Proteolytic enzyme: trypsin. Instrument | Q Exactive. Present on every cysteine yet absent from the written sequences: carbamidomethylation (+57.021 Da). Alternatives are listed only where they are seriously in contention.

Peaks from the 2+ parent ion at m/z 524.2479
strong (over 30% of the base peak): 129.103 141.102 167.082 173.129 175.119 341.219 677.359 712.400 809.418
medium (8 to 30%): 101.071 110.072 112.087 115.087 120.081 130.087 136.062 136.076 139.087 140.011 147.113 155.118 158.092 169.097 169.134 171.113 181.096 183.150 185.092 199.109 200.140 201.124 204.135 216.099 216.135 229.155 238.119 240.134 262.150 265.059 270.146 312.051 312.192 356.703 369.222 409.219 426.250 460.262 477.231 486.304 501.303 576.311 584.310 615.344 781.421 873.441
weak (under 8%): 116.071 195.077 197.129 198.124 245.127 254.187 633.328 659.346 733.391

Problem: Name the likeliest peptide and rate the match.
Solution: APS(ph)PERTPL (confidence 99%)

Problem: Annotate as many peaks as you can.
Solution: 112.087 is Imm-R-NH3 | 141.102 is a(2) | 169.097 is b(2) | 229.155 is y(2) | 238.119 is b(3)-H3PO4 | 312.192 is y(3)-H2O | 356.703 is y(6)²⁺ | 486.304 is y(4) | 615.344 is y(5) | 712.400 is y(6) | 781.421 is y(7)-H3PO4

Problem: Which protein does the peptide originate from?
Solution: Alkaline phosphatase (NCU08997, U9W3G5), residues 2 to 10.

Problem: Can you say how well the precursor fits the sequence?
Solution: Using the theoretical m/z of 524.2472, one obtains an error of +1.4 ppm.

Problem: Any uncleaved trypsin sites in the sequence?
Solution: Cleavage was missed after R6, for a total of 1.